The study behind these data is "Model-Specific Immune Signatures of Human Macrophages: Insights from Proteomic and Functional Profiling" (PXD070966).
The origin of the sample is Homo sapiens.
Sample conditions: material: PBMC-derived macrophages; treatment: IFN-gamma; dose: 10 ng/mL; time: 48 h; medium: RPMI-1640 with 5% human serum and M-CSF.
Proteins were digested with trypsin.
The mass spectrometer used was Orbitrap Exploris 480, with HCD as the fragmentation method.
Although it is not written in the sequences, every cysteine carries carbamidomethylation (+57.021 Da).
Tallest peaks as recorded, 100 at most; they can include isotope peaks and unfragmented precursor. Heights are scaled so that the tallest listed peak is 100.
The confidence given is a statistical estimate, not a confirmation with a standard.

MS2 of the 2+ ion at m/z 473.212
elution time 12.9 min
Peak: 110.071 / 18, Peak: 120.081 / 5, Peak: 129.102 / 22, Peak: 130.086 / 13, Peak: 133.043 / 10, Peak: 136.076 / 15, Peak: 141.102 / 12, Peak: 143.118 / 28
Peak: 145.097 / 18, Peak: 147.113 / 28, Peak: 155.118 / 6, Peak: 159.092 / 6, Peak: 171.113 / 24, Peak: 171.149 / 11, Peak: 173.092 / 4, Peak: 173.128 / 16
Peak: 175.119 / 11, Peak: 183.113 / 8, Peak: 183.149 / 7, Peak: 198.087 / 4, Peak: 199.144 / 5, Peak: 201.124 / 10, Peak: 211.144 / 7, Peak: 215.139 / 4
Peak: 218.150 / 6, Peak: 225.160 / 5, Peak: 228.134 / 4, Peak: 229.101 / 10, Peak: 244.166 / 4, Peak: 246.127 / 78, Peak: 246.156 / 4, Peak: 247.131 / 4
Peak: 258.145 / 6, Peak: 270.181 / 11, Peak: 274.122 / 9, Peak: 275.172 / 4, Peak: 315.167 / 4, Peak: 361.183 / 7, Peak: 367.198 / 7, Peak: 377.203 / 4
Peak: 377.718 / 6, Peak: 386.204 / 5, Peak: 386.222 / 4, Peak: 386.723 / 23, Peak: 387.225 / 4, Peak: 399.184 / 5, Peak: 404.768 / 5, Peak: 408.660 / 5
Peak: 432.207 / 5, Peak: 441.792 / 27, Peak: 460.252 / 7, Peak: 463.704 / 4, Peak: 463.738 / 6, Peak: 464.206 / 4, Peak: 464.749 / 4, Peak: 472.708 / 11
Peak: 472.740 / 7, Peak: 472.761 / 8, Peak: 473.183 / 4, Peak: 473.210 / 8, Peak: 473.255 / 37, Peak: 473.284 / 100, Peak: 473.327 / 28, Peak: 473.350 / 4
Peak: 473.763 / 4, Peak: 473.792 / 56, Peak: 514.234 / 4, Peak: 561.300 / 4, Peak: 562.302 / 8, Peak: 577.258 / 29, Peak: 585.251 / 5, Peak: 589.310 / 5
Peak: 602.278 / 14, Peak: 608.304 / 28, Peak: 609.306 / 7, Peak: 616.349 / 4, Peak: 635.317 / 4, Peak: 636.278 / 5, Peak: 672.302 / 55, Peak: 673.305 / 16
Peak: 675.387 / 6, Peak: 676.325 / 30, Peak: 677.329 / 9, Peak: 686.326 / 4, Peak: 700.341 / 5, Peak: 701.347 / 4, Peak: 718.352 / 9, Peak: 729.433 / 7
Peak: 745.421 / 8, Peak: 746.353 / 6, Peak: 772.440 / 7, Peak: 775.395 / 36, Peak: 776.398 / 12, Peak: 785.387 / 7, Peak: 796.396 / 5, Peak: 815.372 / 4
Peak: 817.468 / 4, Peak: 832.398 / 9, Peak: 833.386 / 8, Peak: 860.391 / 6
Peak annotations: 147.113: y1 +K; 367.198: y3 +GY; 514.234: y4 +M(+15.99); 672.302: y6 +SA; 785.387: y7 +I; 274.122: b2 +CI; 129.102: y1-H2O; 130.086: y1-NH3; 608.304: y6-CH4SO; 133.043: a1; 246.127: a2; 464.206: precursor-H2O^2; 473.210: precursor^2; 136.076: Imm-Y; 247.131: a2+i; 609.306: y6-CH4SO+i; 673.305: y6+i
Proposed sequence: CISAM(+15.99)GYK, probability 0.99
Modified residues: oxidation on M5
Molecular formula: C39H64N10O13S2
Share of listed intensity explained: 26%
Protein's organism: Homo sapiens
Order not fixed by the main ion series: S3-A4, G6-Y7
Apparently also in the isolation window: AVVVTDGER (2+, m/z 473.25): 171.113: b2; 175.119: y1; 270.181: b3; 361.183: y3; 577.258: y5; 676.325: y6; 775.395: y7